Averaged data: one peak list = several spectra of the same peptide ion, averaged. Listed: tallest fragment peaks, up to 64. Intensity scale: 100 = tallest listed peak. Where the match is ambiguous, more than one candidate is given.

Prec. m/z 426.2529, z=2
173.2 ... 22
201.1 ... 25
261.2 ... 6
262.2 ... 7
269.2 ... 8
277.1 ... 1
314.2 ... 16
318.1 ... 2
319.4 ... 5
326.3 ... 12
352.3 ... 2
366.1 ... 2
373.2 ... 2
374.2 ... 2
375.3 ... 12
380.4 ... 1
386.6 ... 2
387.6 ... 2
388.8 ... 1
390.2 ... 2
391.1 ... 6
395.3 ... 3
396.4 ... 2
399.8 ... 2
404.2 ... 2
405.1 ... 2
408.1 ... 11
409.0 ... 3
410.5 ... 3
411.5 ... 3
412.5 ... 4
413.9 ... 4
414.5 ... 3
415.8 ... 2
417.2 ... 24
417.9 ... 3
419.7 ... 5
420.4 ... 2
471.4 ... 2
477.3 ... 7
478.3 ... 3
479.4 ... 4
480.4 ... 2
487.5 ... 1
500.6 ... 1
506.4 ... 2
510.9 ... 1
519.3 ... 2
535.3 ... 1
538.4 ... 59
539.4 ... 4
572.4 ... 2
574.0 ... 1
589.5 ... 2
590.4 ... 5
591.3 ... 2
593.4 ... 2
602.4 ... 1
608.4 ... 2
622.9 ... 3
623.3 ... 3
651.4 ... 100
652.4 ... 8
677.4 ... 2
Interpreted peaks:
y2 262.2
y3 375.3
y4 538.4
y5 651.4
y5(2+) 326.3
b2 201.1
b3 314.2
b4 477.3
b5 590.4
a2 173.2
p-18(2+) 417.2
y4 iso1 539.4
b5 iso1 591.3
y5 iso1 652.4
Best hit: SLIYLSR (confidence 0.95)
Elemental formula: C39H66N10O11
Calculated monoisotopic mass: 850.4913 Da
Bonds covered: 4 of 6
From protein: Uncharacterized NOC2 family protein C1142.04 (SPAC1142.04, Q9P7G0)
Organism: Schizosaccharomyces pombe

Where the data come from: This one is from Schizosaccharomyces pombe. Precursor fragmentation: CID. MS2 resolution: low (0.5 m/z tolerance).